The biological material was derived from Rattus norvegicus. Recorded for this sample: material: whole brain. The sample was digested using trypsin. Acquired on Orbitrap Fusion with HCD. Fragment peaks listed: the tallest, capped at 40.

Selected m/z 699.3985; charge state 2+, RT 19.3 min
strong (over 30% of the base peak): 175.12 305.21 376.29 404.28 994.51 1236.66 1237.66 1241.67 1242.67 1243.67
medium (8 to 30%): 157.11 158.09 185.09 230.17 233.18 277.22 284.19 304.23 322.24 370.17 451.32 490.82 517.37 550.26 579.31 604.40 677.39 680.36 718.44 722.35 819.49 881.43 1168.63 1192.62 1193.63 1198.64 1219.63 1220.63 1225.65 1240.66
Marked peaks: {"y1 +R": 175.12, "y5": 579.31, "y6 +T": 680.36, "y8 +SN": 881.43, "y9 +L": 994.51, "b1 +(tmtpro)-V": 404.28, "b2 +L": 517.37, "b3 +S": 604.40, "b4 +N": 718.44, "b5 +T": 819.49, "y1-18": 157.11, "y1-17": 158.09, "a1": 376.29, "tag ion": 305.21}
Candidates, best first:
1) (tmtpro)-VLSNTTTTTR (prob. 99%)
Chemical formula: C52[13C]7H105N15[15N]2O21; Theoretical neutral mass: 1396.7846 Da; Precursor mass error: -1.6 ppm; Explained intensity: 42%; Bond coverage: 6 of 9; Observed mass: 1396.782 Da; Residues the ladder does not order: none